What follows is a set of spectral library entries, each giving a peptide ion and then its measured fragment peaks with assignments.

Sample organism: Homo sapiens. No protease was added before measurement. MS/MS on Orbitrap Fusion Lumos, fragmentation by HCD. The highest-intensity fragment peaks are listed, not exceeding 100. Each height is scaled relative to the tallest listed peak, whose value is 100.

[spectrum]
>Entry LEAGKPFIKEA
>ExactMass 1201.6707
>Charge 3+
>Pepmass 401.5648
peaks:
	110.071, 7
	116.071, 2
	120.081, 15 (imm. F)
	123.117, 10
	129.055, 3
	129.066, 2
	129.102, 100
	130.065, 2
	130.086, 2
	132.102, 4
	136.076, 8
	141.103, 2
	143.094, 3
	146.060, 4
	152.107, 2
	155.082, 5
	159.077, 2
	159.092, 2
	162.076, 3
	166.086, 3
	169.097, 2
	170.118, 2
	173.081, 3
	173.092, 7
	173.128, 9
	174.055, 2
	175.087, 4
	178.217, 3
	183.077, 4
	186.124, 39
	188.071, 3
	195.113, 6
	197.128, 3
	201.087, 25 (y2-H2O)
	201.123, 2
	202.107, 60
	202.118, 2
	215.127, 2
	215.139, 37 (a2)
	217.108, 4
	217.133, 5
	219.098, 4 (y2)
	226.155, 2
	228.123, 2
	233.165, 2
	239.114, 2
	240.135, 5
	242.186, 10
	243.134, 10 (b2)
	245.128, 19
	257.161, 3 (int AGK)
	258.145, 3
	261.133, 3
	284.185, 4
	339.847, 2
	347.192, 20 (y3)
	350.182, 2
	352.702, 5 (y6 2+)
	358.212, 20 (int PFI)
	367.197, 4
	368.193, 3
	371.229, 2 (int IKE)
	383.196, 2
	416.750, 2 (y7 2+)
	418.995, 5
	419.205, 2
	427.252, 3
	436.255, 4 (y8-H2O 2+)
	445.260, 2 (y8 2+)
	460.278, 6 (y4)
	480.780, 9 (y9 2+)
	486.307, 12 (int KPFI)
	491.772, 5
	500.777, 2
	501.283, 4
	518.299, 3 (int FIKE)
	536.296, 2 (y10-H2O 2+)
	536.797, 2
	543.329, 4
	545.302, 2 (y10 2+)
	545.801, 2
	546.293, 2
	597.340, 13
	607.346, 4 (y5)
	612.314, 5
	614.365, 10
	615.351, 14 (int PFIKE)
	617.365, 2
	633.363, 2
	671.425, 3
	686.391, 4 (y6-H2O)
	697.404, 6
	704.398, 34 (y6)
	725.398, 9 (b7-H2O)
	742.467, 2
	743.412, 3 (b7)
	800.466, 2
	853.490, 2
	872.499, 2
	889.513, 3 (y8)
Est. probability: 0.99

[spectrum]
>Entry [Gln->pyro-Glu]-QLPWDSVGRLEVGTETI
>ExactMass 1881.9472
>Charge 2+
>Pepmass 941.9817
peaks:
	110.071, 10
	113.980, 9
	116.037, 8
	120.080, 13
	132.102, 14 (y1)
	139.279, 9
	140.071, 10
	152.057, 14
	166.058, 10
	175.292, 11
	178.218, 28
	201.354, 10
	203.102, 12
	205.305, 10
	213.087, 19
	231.098, 22
	233.149, 43 (y2)
	240.135, 12
	244.871, 12
	256.145, 16
	259.150, 12
	270.109, 19
	284.139, 20
	326.171, 14
	331.667, 14
	389.167, 17 (int GTET)
	399.166, 52 (int PWD)
	432.141, 14
	468.187, 27
	470.224, 13
	502.253, 19 (y5-H2O)
	521.261, 22
	535.107, 13
	574.828, 14
	576.140, 17
	1022.498, 34 (b9)
	1074.579, 30 (y10)
	1108.600, 16
	1135.604, 21
	1236.621, 20
	1264.634, 100 (b11)
	1335.709, 23 (a12)
	1363.700, 67 (b12)
	1420.729, 17 (b13)
	1421.722, 17 (b13 M+1)
	1623.819, 18
	1651.819, 35
Est. probability: 0.99